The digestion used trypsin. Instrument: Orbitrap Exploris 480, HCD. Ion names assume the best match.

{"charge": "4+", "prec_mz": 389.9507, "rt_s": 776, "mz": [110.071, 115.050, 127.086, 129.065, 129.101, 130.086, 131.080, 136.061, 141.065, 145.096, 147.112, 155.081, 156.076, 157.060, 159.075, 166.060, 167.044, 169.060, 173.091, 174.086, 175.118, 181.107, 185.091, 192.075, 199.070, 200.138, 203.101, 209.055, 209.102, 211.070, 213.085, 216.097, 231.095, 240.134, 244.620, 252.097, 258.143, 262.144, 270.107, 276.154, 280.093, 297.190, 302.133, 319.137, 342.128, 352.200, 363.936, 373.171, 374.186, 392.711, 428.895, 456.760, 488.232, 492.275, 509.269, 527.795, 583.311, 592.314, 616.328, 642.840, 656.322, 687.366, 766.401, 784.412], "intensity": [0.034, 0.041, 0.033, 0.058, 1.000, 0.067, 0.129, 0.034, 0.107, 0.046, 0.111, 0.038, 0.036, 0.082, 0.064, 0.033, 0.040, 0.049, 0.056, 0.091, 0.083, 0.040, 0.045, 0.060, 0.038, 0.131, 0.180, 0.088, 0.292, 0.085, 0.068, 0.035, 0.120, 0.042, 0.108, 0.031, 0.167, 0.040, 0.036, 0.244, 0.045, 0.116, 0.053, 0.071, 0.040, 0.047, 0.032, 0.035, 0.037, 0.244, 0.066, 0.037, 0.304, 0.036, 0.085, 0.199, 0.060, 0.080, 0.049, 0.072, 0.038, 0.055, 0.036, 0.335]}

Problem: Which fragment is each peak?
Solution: y_1-H2O at 129.101; y_1-NH3 at 130.086; y_1 at 147.112; a_2 at 174.086; y_4^2 at 244.620; y_2-H2O at 258.143; y_7^3 at 262.144; y_2 at 276.154; int. AKP at 297.190; int. ATE at 302.133; int. PDE at 342.128; y_10^3 at 352.200; y_3-H2O at 373.171; y_7^2 at 392.711; y_12^3 at 428.895; y_8^2 at 456.760; y_4 at 488.232; y_9^2 at 492.275; int. PAKPD at 509.269; y_10^2 at 527.795; y_11-H2O^2 at 583.311; y_11^2 at 592.314; y_5 at 616.328; y_12^2 at 642.840; y_6 at 687.366; y_7-H2O at 766.401; y_7 at 784.412

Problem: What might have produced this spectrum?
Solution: NSATEAAKPAKPDEK
Certainty: confident, 99%

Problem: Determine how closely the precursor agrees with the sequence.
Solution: The expected m/z is 389.9533, making the error -6.7 ppm.

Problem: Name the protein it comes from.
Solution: Exosome RNA helicase MTR4 (MTREX, P42285), residues 709 to 723.

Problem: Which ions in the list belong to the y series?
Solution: y1, y2, y4, y5, y6, y7, y8, y9, y10, y11 and y12.